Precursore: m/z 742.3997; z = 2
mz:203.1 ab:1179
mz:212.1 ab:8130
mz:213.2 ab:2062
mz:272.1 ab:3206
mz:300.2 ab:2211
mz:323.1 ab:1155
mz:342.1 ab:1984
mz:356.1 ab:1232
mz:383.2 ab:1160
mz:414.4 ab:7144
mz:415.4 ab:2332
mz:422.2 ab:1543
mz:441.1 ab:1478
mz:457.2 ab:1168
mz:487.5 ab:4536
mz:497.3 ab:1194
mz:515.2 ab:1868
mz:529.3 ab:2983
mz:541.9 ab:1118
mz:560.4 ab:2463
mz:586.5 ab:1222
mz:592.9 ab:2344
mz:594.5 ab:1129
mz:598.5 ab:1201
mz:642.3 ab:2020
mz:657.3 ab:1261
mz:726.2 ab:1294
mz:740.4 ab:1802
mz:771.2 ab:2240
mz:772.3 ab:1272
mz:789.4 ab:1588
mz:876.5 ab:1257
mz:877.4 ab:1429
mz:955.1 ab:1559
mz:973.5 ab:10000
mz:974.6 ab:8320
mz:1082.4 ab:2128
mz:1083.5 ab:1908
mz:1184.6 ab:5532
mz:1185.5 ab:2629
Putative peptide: LWPNPSFIDPAVK
Confidence in the match: 0.99
Next best: none close
PTMs: none | Molecular formula: C72H106N16O18 | Intensity explained: 47% | Backbone bonds with an ion: 7 of 12 | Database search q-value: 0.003 | Protein match: (thale cress) hypothetical protein (At3g20680, A0A384KMG1) | Location: 153-165 | Organism: Arabidopsis thaliana
Fragment matches: {"y4": 414.4, "y5": 529.3, "y6": 642.3, "y7": 789.4, "y8": 876.5, "y9": 973.5, "y9++": 487.5, "y11": 1184.6, "y11++": 592.9, "a2": 272.1, "b2 or y3-NH3": 300.2, "y4 13C": 415.4, "y11 13C": 1185.5}

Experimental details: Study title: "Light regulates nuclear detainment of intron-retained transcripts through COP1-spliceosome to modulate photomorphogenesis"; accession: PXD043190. Derived from Arabidopsis thaliana. Recorded for this sample: genotype: DCS5 overexpression (YFP tag); treatment: immunoprecipitation bait DCS5 (YFP tag). Proteolysis was carried out with trypsin. The measurements used Orbitrap Fusion as the mass spectrometer and HCD for fragmentation. Fragment masses are of low resolution, good to about 0.5 m/z.